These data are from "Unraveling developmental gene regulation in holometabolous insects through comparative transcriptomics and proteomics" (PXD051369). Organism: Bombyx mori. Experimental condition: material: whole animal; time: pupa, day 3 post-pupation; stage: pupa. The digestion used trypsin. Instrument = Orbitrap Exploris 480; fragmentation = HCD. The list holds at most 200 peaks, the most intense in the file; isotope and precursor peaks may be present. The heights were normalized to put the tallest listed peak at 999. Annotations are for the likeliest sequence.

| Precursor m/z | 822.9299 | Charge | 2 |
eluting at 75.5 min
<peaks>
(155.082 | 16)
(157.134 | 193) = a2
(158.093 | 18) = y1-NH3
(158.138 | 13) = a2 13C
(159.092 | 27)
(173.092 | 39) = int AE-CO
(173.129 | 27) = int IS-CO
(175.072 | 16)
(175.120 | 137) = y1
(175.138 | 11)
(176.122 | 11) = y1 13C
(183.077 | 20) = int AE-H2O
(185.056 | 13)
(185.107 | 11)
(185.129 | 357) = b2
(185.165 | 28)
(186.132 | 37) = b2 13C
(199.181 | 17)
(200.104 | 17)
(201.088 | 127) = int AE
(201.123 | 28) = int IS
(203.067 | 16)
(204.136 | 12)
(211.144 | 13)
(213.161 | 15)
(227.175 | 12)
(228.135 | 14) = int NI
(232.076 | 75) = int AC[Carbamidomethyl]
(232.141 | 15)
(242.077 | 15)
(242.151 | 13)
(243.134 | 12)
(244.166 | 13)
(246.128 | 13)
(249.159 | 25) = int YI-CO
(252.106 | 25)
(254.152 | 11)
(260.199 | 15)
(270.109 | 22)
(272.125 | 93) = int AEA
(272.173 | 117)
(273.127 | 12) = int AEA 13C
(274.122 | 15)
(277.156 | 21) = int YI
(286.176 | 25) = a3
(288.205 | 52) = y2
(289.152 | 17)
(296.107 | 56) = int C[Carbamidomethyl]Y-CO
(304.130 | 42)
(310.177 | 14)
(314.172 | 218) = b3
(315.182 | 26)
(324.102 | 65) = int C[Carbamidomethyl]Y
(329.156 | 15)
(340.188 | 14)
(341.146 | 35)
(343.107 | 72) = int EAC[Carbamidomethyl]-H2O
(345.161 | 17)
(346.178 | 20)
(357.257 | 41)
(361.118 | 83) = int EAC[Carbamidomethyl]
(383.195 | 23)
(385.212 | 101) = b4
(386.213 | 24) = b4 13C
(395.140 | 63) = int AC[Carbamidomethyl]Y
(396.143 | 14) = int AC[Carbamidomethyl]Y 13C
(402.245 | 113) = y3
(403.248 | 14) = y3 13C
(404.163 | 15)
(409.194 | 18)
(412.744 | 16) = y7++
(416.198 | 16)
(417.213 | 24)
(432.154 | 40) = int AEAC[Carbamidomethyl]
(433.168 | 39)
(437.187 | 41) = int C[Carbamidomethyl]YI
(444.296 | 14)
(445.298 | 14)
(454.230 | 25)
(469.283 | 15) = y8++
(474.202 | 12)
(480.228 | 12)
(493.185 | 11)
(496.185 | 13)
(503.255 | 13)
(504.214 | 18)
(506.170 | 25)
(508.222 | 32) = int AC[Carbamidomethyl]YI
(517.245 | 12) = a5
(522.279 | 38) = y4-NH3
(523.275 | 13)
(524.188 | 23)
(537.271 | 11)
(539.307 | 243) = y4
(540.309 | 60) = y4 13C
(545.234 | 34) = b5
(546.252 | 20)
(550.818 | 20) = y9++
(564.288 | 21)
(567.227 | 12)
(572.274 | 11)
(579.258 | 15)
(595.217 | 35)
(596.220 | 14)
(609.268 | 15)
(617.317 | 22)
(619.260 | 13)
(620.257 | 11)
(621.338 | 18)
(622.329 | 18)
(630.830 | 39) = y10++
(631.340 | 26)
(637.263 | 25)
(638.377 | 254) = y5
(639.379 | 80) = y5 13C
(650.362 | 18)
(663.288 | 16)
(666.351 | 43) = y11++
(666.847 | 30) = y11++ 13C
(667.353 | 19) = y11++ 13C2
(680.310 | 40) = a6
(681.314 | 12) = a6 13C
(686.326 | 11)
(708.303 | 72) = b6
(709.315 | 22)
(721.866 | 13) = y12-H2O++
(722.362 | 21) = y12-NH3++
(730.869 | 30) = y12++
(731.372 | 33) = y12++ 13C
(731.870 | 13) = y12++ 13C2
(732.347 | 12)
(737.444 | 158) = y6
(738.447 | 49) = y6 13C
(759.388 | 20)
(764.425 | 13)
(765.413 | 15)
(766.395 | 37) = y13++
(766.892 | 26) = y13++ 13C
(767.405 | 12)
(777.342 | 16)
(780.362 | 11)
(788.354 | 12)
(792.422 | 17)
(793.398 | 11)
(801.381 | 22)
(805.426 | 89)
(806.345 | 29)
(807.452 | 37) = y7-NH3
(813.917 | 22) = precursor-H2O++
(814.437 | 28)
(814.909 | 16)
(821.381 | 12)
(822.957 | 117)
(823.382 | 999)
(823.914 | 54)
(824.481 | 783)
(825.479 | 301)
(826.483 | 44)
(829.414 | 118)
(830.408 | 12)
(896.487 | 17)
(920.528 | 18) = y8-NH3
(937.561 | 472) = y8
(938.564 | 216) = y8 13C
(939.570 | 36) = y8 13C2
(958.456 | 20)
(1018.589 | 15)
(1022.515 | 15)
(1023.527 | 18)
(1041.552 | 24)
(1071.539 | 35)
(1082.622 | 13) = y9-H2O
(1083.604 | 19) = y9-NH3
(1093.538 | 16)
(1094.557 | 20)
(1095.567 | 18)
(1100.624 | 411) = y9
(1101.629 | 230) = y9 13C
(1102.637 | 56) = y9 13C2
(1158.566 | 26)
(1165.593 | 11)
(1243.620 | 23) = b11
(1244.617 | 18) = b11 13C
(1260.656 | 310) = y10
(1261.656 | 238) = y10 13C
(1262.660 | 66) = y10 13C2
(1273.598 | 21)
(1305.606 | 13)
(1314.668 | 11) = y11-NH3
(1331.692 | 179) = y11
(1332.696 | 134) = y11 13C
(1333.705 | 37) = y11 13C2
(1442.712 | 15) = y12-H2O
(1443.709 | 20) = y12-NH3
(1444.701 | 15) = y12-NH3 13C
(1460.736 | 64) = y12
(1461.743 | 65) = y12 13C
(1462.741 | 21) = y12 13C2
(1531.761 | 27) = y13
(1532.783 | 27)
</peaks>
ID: IAEAC[Carbamidomethyl]YISVVHNIR (99%)
Modifications: carbamidomethylation on C5; Theoretical neutral mass: 1643.8454 Da; Precursor mass error: -0.1 ppm; Backbone bonds with an ion: 13 of 13; Order taken from the database: none